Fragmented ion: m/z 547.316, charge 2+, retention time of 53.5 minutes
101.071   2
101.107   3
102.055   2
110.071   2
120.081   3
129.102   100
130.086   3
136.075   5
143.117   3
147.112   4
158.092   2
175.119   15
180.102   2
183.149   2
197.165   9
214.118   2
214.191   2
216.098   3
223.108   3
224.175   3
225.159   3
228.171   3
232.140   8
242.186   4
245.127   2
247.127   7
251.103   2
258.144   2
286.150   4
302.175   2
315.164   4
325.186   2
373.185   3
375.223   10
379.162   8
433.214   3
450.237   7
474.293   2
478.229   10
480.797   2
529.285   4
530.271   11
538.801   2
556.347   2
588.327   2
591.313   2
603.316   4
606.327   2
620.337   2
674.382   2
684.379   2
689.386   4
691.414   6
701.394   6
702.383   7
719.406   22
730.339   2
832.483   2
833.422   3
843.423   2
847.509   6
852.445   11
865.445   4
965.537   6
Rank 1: KIYTNVKID [near certain, 99%]
Modifications: none
Elemental formula: C50H84N12O15
Calculated mass: 1092.6179 Da
Intensity explained: 38%
Source protein: Transmembrane 9 superfamily member 3 (Tm9sf3, Q9ET30)
Location: 579-587
Order not fixed by the main ion series: none
Peak labels: [(101.107, "a1"), (136.075, "imm. Y"), (214.191, "a2"), (224.175, "b2-18"), (225.159, "b2-17"), (242.186, "b2"), (247.127, "y2"), (315.164, "int. TNV"), (375.223, "y3"), (379.162, "int. YTN"), (474.293, "y4"), (478.229, "int. YTNV"), (480.797, "b8^2"), (538.801, "precursor-17^2"), (588.327, "y5"), (603.316, "b5-17"), (620.337, "b5"), (689.386, "y6"), (691.414, "a6"), (701.394, "b6-18"), (702.383, "b6-17"), (719.406, "b6"), (847.509, "b7"), (852.445, "y7"), (965.537, "y8")]

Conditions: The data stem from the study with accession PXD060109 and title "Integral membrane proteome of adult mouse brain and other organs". In terms of species, the sample is from Mus musculus. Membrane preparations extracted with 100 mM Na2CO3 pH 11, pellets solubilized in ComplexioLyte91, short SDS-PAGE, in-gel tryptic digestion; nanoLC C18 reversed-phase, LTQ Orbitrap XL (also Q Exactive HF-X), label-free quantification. Conditions of this sample: genotype: wild type; material: spleen; extract: integral membrane fraction (carbonate-extracted); time: adult. Proteins were proteolysed with trypsin.